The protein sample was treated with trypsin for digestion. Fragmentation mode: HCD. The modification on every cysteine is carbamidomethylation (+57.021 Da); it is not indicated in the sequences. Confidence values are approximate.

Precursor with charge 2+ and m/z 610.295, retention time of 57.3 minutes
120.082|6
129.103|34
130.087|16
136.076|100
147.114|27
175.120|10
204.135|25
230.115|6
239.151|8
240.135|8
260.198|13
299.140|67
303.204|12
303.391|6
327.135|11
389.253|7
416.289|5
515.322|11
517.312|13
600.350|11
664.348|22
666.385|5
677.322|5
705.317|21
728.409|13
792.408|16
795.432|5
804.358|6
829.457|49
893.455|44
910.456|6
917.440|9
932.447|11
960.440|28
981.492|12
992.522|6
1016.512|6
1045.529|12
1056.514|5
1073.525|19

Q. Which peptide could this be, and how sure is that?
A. YYTQM(+15.99)QTIR
How sure: 99%

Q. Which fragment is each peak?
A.
immonium Y	136.08
y1+	175.12
internal TQ	230.12
a2+	299.14
b2+	327.14
y3+	389.25
y4+	517.31
y5-CH4SO+	600.35
y5+	664.35
y6-CH4SO+	728.41
y6+	792.41
y7-CH4SO+	829.46
y7+	893.46
y8-CH4SO+	992.52
y8+	1056.51
Likely co-fragmented peptide: YRCPQPSALK (2+), giving y1+ 147.11, y2+ 260.20, y5+ 515.32, b5+ 705.32, b8+ 960.44, b9+ 1073.53